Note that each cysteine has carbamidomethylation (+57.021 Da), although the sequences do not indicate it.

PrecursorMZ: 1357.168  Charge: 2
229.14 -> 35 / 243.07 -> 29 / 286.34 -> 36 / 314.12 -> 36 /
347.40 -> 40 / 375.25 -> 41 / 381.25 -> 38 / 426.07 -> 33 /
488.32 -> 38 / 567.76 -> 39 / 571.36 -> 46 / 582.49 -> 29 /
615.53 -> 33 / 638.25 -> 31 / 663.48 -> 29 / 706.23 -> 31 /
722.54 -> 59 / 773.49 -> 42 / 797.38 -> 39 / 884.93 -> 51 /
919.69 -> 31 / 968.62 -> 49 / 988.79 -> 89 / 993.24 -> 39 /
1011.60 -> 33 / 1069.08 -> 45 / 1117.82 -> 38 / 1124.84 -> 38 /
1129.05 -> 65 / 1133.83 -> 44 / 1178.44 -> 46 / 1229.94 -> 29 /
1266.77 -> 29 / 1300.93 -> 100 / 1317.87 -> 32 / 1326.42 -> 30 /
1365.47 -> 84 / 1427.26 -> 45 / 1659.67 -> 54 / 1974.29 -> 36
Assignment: IEEVAAAGGEQGATEALQGQIDDLTAR
Estimated probability: 60%
Other possibilities: something else [40%]
Peak assignments: b2 at 243.07, y3 at 347.40, y9 at 988.79, y11 at 1229.94, b14-H2O at 1266.77, y12 at 1300.93

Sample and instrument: Protease: trypsin. These are HCD spectra. Low-resolution MS/MS; allow 0.5 m/z on fragment masses.